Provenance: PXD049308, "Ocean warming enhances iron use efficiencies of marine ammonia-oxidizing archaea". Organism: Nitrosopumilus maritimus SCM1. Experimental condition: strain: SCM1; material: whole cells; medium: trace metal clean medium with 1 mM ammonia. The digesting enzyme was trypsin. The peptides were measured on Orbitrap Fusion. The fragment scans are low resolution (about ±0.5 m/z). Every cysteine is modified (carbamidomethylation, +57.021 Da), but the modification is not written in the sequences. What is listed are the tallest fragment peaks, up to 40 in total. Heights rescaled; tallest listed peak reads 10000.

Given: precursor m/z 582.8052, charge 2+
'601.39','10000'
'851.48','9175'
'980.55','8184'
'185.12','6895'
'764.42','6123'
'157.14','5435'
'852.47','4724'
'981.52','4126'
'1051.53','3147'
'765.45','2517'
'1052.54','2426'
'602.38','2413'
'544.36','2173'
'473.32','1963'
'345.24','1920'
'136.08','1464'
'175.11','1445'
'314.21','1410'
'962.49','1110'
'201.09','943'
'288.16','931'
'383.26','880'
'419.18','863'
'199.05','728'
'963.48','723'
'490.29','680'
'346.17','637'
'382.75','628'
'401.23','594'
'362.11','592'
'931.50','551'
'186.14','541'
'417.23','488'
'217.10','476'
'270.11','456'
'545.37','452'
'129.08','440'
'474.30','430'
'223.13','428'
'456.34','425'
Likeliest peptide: LAESYGAQGIR
Probability: 0.99
Share of listed intensity explained: 91%; Bond coverage: 10 of 10; Protein's organism: Nitrosopumilus maritimus
Ion assignments:
| m/z | ion |
|---|---|
| 136.08 | imm. Y |
| 157.14 | a(2) or y(1)-H2O |
| 175.11 | y(1) |
| 185.12 | b(2) |
| 288.16 | y(2) |
| 314.21 | b(3) |
| 345.24 | y(3) |
| 382.75 | y(7)++ |
| 383.26 | b(4)-H2O |
| 401.23 | b(4) |
| 417.23 | y(8)-H2O++ |
| 456.34 | y(4)-NH3 |
| 473.32 | y(4) |
| 474.30 | y(4) isotope |
| 544.36 | y(5) |
| 545.37 | y(5) isotope |
| 601.39 | y(6) |
| 602.38 | y(6) isotope |
| 764.42 | y(7) |
| 765.45 | y(7) isotope |
| 851.48 | y(8) |
| 852.47 | y(8) isotope |
| 962.49 | y(9)-H2O or a(10) |
| 980.55 | y(9) |
| 981.52 | y(9) isotope |
| 1051.53 | y(10) |
| 1052.54 | y(10) isotope |